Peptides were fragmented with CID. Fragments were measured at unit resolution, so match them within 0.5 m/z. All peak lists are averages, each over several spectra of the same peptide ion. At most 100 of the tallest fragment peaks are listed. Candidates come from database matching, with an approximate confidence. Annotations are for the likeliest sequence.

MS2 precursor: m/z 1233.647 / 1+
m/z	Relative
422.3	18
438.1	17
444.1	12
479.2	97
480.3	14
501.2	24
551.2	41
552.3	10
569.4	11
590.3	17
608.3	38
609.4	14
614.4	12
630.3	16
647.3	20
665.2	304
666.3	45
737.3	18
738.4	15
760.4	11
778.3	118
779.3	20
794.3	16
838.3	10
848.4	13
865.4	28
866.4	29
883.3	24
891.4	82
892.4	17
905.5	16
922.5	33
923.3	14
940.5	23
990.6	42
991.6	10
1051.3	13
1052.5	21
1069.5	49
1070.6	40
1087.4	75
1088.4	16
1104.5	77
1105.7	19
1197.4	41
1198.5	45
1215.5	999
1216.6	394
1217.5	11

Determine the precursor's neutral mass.
1232.640 Da, calculated as (m/z − 1.00728) × 1.

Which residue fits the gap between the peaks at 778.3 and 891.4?
With a residue mass of 113.1, leucine or isoleucine (L/I) matches the gap of 113.1.

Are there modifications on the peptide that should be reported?
No, nothing to report.

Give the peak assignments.
479.2 y5 | 665.2 y7 | 778.3 y8 | 891.4 y9 | 1104.5 y11 | 551.2 b5-H2O | 865.4 b9-H2O | 1069.5 b11-H2O | 1215.5 prec-H2O | 480.3 y5 isotope | 552.3 b5-H2O isotope | 666.3 y7 isotope | 779.3 y8 isotope | 892.4 y9 isotope | 1070.6 b11-H2O isotope | 1105.7 y11 isotope

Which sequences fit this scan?
1. ENVLIGEGAGFK (secure)

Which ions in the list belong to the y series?
y5, y7, y8, y9 and y11.